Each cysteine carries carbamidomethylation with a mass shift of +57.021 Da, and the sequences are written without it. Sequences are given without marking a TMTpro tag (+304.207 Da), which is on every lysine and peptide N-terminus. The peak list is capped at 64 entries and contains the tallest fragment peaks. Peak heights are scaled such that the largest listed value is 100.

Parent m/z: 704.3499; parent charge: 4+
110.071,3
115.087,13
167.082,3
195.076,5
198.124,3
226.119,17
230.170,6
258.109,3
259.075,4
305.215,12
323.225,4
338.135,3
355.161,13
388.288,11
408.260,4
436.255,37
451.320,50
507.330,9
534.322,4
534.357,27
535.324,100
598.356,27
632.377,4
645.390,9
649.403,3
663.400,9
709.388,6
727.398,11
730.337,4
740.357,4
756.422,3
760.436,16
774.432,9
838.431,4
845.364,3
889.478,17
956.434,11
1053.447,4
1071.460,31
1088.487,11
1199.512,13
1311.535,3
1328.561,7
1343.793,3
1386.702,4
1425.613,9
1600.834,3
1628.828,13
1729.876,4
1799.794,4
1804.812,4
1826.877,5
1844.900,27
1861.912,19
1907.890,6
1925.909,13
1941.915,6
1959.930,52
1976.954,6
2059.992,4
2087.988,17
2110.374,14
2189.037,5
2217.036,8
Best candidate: MVPQEPEDRLETDDQEM(ox)K [99%]
PTMs: oxidation on M17; Precursor error: -0.1 ppm; Intensity explained: 73%; Backbone bonds with an ion: 13 of 17; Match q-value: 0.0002; Protein match: Calcium/calmodulin-dependent protein kinase type IV (Camk4, P13234); Residues: 417-434; Species: Rattus norvegicus; Order not shown by the fragments: P6-R9, L10-E11
Peak assignments:
110.071,3 [unassigned]
115.087,13 [unassigned]
167.082,3 [unassigned]
195.076,5 [unassigned]
198.124,3 [internal PQ-CO]
226.119,17 [internal PQ]
230.170,6 [unassigned]
258.109,3 [internal QE]
259.075,4 [unassigned]
305.215,12 [whole tag]
323.225,4 [unassigned]
338.135,3 [unassigned]
355.161,13 [internal PQE]
388.288,11 [unassigned]
408.260,4 [a1]
436.255,37 [b1]
451.320,50 [y1]
507.330,9 [a2]
534.322,4 [unassigned]
534.357,27 [y2-CH4SO]
535.324,100 [b2]
598.356,27 [y2]
632.377,4 [b3]
645.390,9 [unassigned]
649.403,3 [unassigned]
663.400,9 [y3-CH4SO]
709.388,6 [y3-H2O]
727.398,11 [y3]
730.337,4 [unassigned]
740.357,4 [internal PEDRLE]
756.422,3 [unassigned]
760.436,16 [b4]
774.432,9 [unassigned]
838.431,4 [y4-NH3]
845.364,3 [unassigned]
889.478,17 [b5]
956.434,11 [unassigned]
1053.447,4 [unassigned]
1071.460,31 [unassigned]
1088.487,11 [unassigned]
1199.512,13 [unassigned]
1311.535,3 [unassigned]
1328.561,7 [unassigned]
1343.793,3 [unassigned]
1386.702,4 [b9]
1425.613,9 [unassigned]
1600.834,3 [a11]
1628.828,13 [b11]
1729.876,4 [b12]
1799.794,4 [unassigned]
1804.812,4 [unassigned]
1826.877,5 [b13-H2O]
1844.900,27 [b13]
1861.912,19 [y13-CH4SO]
1907.890,6 [y13-H2O]
1925.909,13 [y13]
1941.915,6 [b14-H2O]
1959.930,52 [b14]
1976.954,6 [unassigned]
2059.992,4 [a15]
2087.988,17 [b15]
2110.374,14 [unassigned]
2189.037,5 [a16]
2217.036,8 [b16]

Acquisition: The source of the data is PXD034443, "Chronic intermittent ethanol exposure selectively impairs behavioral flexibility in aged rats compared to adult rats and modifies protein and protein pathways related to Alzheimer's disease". The sample under study is from Rattus norvegicus. The digest was prepared with trypsin. MS/MS acquired on Q Exactive HF.